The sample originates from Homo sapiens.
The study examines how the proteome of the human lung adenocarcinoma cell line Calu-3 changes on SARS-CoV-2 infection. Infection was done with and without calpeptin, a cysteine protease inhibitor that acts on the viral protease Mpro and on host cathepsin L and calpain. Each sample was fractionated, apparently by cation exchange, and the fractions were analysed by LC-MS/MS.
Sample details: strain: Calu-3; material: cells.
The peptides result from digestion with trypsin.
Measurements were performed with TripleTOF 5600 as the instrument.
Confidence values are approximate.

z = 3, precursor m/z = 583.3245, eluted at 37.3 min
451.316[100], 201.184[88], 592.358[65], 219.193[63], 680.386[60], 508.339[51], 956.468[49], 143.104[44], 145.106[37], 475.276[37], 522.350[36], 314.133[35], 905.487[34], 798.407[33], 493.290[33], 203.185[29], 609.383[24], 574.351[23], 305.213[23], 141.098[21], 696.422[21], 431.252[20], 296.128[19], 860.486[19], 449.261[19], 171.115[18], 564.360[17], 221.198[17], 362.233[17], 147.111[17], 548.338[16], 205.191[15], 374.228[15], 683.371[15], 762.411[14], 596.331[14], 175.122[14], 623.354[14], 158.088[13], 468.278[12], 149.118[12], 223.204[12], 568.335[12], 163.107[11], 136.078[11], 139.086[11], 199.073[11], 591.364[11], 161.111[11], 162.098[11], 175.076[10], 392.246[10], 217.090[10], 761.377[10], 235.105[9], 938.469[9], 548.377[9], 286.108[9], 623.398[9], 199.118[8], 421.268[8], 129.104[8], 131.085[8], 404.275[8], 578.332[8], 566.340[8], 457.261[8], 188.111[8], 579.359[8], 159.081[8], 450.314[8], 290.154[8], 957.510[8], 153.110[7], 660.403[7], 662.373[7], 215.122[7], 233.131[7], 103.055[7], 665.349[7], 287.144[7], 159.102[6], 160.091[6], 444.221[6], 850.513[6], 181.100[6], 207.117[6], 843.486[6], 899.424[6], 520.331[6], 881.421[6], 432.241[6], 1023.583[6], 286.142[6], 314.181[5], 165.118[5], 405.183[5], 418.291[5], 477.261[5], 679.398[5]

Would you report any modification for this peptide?
Yes, the peptide carries an iTRAQ 8-plex tag on the N-terminus and an iTRAQ 8-plex tag on K11.

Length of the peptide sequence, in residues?
Length: 11 residues.

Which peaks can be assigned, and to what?
451.316 (y1), 592.358 (b3), 475.276 (b2-H2O), 522.350 (y2), 314.133 (int PTD), 905.487 (b6), 493.290 (b2), 609.383 (y3), 574.351 (b3-H2O), 305.213 (cleaved tag), 696.422 (y4), 564.360 (a3), 591.364 (y3-H2O), 392.246 (b1), 843.486 (y5), 679.398 (y4-NH3)

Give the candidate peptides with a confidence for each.
  [iTRAQ8plex]-STVPTDFSSAK[iTRAQ8plex] (very strong)

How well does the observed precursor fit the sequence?
The calculated m/z comes out at 583.3277, for an error of -5.5 ppm.

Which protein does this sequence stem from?
Leukocyte surface antigen CD47 (CD47, Q08722), residues 75 to 85.

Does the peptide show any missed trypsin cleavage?
It has none.

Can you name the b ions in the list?
b1, b2, b3 and b6.